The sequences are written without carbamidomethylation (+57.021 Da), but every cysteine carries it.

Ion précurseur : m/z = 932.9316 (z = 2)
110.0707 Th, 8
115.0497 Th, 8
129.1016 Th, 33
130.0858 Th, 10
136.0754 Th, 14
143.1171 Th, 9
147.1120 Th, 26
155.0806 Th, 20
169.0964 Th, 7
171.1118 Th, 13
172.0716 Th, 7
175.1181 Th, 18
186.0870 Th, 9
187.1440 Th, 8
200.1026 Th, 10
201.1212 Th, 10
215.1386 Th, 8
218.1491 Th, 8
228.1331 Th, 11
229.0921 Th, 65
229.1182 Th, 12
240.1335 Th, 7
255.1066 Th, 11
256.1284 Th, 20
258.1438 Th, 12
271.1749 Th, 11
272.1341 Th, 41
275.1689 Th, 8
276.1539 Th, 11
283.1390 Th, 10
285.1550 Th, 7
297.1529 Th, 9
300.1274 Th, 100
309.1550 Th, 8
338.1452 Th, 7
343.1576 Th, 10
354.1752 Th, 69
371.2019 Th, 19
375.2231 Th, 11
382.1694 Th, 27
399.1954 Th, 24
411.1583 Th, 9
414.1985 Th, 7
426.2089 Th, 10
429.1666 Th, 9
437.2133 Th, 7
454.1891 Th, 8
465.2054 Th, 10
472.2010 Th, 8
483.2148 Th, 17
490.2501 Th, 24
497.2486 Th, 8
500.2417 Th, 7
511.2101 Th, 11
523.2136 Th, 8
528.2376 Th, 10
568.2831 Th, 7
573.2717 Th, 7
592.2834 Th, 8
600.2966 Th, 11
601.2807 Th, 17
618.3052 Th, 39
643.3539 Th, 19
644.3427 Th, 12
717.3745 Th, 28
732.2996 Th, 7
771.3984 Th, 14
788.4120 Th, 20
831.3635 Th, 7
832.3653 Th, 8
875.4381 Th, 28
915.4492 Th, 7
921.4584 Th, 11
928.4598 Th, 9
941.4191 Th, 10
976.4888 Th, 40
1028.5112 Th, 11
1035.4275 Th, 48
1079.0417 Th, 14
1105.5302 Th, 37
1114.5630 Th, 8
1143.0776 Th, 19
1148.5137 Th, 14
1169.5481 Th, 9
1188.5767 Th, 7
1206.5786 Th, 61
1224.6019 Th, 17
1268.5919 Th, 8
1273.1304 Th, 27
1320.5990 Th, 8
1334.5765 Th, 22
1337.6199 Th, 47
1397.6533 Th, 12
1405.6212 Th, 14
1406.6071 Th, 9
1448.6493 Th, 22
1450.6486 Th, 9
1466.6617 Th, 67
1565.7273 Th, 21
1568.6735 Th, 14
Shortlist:
#1 GGNAVEMTETSAVQDVEK (confident, 99%)
Modified residues: none
Molecular formula: C75H125N21O32S
Theoretical neutral mass: 1863.8520 Da
Error: -1.8 ppm
Bond coverage: 16 of 17
Neutral mass: 1863.849 Da
Annotated peaks: b2 (115.0497), y1-H2O (129.1016), y1-NH3 (130.0858), internal AV-CO (143.1171), y1 (147.1120), internal AV (171.1118), internal GN (172.0716), internal NA (186.0870), internal VE-CO (201.1212), internal VQ (228.1331), b3 (229.0921), internal VE (229.1182), y2-H2O (258.1438), a4 (272.1341), y2 (276.1539), internal NAV (285.1550), b4 (300.1274), internal VQD (343.1576), a5 (371.2019), y3 (375.2231), b5-NH3 (382.1694), b5 (399.1954), internal NAVE (414.1985), internal QDVE (472.2010), y4 (490.2501), a6 (500.2417), b6-NH3 (511.2101), b6 (528.2376), y5-H2O (600.2966), y5-NH3 (601.2807), y5 (618.3052), y6 (717.3745), y7 (788.4120), y8 (875.4381), y9 (976.4888), y10 (1105.5302), y11-H2O (1188.5767), y11 (1206.5786), y12-NH3 (1320.5990), y12 (1337.6199), y13-H2O (1448.6493), y13 (1466.6617), y14 (1565.7273)
Likely interfering peptide: AAGVYAGELPCADCSGIR (2+, m/z 933.92): y1 (175.1181), b3 (200.1026), y5 (592.2834), y9 (1035.4275), y10 (1148.5137), y12 (1334.5765), y13 (1405.6212), y14 (1568.6735)

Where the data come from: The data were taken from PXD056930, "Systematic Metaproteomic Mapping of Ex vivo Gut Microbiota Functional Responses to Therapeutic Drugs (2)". Recorded for this sample: organism: human gut metagenome; material: feces (ex vivo cultured gut microbiota). The enzyme used for digestion was trypsin. Mass spectrometer: Orbitrap Exploris 480. Fragmentation method: HCD.